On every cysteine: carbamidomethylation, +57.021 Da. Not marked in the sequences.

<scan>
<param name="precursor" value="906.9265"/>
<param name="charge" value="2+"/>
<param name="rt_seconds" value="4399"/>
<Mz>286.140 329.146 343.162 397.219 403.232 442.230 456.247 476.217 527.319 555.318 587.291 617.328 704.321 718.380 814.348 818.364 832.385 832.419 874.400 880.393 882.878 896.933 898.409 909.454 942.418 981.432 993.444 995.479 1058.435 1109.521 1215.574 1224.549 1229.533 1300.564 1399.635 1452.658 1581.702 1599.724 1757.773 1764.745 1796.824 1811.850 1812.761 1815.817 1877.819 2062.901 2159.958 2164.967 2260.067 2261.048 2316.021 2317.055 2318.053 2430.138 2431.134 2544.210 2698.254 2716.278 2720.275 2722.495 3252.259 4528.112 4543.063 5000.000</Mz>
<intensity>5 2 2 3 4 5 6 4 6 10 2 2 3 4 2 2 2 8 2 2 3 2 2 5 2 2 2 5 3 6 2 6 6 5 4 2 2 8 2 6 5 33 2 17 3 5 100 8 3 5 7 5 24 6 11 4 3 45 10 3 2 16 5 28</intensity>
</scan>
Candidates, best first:
1) NVFDLDNYNTDVIDR: probable, 90%
Formula: C78H117N21O29 | Precursor error: +3.2 ppm | Bond coverage: 10 of 14 | Precursor neutral mass: 1811.838 Da
Assigned peaks:
- 832.419: y7
- 1599.724: y13
- 1109.521: y9
- 1224.549: y10
- 995.479: y8
- 476.217: b4
- 403.232: y3
- 718.380: y6
- 704.321: b6
- 1581.702: y13-H2O
- 898.409: prec-NH3^2
- 617.328: y5
- 1452.658: y12
- 818.364: b7
- 981.432: b8

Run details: Sample organism: Adineta vaga. Experimental condition: material: whole animal soluble protein extract. The protease used was trypsin. MS/MS acquired on timsTOF Pro.